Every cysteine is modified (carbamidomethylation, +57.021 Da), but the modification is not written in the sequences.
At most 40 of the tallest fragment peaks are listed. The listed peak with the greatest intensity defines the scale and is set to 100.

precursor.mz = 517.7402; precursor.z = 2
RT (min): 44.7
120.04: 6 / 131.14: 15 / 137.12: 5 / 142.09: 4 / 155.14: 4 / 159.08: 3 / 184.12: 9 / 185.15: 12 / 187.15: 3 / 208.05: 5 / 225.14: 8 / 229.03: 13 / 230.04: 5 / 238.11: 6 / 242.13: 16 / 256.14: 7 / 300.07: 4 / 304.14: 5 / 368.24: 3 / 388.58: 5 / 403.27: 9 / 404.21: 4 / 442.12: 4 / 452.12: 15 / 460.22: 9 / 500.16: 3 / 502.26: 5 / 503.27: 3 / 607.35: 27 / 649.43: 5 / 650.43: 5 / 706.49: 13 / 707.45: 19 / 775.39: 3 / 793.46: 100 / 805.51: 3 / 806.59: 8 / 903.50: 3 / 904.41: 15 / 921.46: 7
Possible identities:
* LQWFCDR[+10.0083] (0.99)
Chemical formula: C40[13C]6H65N9[15N]4O12S
Monoisotopic mass: 1033.4679 Da
Precursor error: -2.0 ppm
Share of listed intensity explained: 60%
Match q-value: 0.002
Neutral mass: 1033.466 Da
Explained peaks:
120.04: Imm-F
159.08: Imm-W
185.15: y1+
225.14: b2-NH3+
242.13: b2+
300.07: y2+
304.14: y4++
460.22: y3+
607.35: y4+
707.45: a5+
775.39: y5-H2O+
793.46: y5+
903.50: y6-H2O+
904.41: y6-NH3+
921.46: y6+

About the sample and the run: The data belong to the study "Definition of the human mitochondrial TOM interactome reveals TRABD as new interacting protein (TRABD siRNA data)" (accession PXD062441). Biological source: Homo sapiens. The protease here was trypsin. Spectra were recorded on Orbitrap Ascend using HCD fragmentation. Fragments were measured at unit resolution, so match them within 0.5 m/z.